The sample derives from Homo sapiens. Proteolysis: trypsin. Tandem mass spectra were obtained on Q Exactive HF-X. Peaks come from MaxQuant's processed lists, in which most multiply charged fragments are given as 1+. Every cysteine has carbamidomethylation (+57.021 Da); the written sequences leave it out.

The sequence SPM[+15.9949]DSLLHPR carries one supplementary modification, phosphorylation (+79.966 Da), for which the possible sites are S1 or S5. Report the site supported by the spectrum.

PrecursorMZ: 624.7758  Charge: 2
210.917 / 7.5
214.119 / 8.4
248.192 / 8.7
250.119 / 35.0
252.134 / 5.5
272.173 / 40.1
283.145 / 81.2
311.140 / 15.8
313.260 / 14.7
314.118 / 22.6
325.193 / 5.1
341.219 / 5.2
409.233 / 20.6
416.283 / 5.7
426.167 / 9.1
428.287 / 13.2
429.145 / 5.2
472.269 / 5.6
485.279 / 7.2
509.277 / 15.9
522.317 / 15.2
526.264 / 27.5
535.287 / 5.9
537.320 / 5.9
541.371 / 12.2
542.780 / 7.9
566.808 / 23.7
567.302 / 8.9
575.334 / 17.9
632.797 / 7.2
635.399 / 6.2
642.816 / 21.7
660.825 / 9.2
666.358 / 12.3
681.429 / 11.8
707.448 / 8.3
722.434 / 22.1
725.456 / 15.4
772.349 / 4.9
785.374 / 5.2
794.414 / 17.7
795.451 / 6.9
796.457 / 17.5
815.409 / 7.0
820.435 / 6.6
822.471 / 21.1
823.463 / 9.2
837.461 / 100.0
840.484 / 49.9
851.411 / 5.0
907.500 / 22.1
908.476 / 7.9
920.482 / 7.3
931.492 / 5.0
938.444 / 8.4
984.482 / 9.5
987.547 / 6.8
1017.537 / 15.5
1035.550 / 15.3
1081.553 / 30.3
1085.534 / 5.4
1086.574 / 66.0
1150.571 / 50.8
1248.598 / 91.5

It is on S1, making the peptide S[+79.9663]PM[+15.9949]DSLLHPR. The modification must be on S1, not on S5, to fit y6 at 722.434, y7 at 837.461 and y9 at 1081.553.

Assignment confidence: confident
Labelled peaks: 272.173 is y2 | 314.118 is b3-H3PO4 | 409.233 is y3 | 429.145 is b4-H3PO4 | 522.317 is y4 | 635.399 is y5 | 722.434 is y6 | 820.435 is y7-NH3 | 837.461 is y7 | 1081.553 is y9